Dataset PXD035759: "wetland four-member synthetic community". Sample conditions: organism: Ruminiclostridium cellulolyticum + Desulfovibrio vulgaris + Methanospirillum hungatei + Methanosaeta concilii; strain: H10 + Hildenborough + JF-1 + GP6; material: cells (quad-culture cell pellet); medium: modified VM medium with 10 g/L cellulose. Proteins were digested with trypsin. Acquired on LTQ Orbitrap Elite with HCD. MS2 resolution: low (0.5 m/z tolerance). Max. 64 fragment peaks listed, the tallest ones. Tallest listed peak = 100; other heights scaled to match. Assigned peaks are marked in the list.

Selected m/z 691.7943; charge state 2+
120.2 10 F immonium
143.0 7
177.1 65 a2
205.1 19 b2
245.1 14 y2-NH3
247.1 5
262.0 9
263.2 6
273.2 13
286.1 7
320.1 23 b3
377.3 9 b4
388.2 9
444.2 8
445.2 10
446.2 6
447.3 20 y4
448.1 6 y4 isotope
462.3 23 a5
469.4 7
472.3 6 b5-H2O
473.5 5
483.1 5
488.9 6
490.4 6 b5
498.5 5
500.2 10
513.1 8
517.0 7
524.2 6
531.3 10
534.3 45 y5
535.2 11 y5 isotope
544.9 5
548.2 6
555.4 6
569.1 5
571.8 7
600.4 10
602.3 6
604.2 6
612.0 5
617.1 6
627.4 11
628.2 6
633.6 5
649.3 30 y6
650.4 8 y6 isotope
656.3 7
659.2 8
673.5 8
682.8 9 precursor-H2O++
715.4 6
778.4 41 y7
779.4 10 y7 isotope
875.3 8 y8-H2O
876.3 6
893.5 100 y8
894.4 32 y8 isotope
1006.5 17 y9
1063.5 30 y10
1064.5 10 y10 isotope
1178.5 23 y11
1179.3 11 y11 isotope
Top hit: GFN[Deamidated]GLDEDSGQSR 99%
Precursor mass error: -0.4 ppm
Matched intensity: 68%
Source protein: Extracellular solute-binding protein family 1 (Ccel_1133, B8HZZ0)
Precursor neutral mass: 1381.574 Da